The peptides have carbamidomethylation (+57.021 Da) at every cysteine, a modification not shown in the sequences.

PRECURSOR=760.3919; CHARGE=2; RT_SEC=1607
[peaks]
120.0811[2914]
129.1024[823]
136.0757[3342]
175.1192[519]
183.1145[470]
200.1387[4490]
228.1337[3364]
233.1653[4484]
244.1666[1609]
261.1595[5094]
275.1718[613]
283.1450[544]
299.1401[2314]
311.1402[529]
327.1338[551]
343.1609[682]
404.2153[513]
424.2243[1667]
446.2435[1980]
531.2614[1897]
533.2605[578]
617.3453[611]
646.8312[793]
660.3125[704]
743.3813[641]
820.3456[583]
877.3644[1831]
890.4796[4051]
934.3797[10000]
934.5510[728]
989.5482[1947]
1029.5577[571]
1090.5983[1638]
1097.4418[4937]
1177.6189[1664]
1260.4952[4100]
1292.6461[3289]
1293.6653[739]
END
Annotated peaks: 129.1024 = y1-H2O, 200.1387 = a2, 228.1337 = b2, 244.1666 = y2, 343.1609 = b3, 617.3453 = y5, 646.8312 = y12^2, 890.4796 = y8, 989.5482 = y9, 1090.5983 = y10, 1177.6189 = y11, 1292.6461 = y12
First choice: NLDSTVSSVMNKPK [secure, 99%]
Formula: C63H110N18O23S
Bond coverage: 7 of 13
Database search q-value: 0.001
Protein: Uncharacterized protein (NEZAVI_LOCUS7982, A0A9P0MPU9)
Protein positions: 757-770
Species: Nezara viridula
Neutral mass: 1518.769 Da

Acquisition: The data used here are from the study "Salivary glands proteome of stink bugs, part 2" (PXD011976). The sample under study is from Nezara viridula. Sample details: material: salivary glands; sex and stage: mature female; extract: soluble protein extract, trypsin digest. The digestion used trypsin. Recorded on Q Exactive Plus.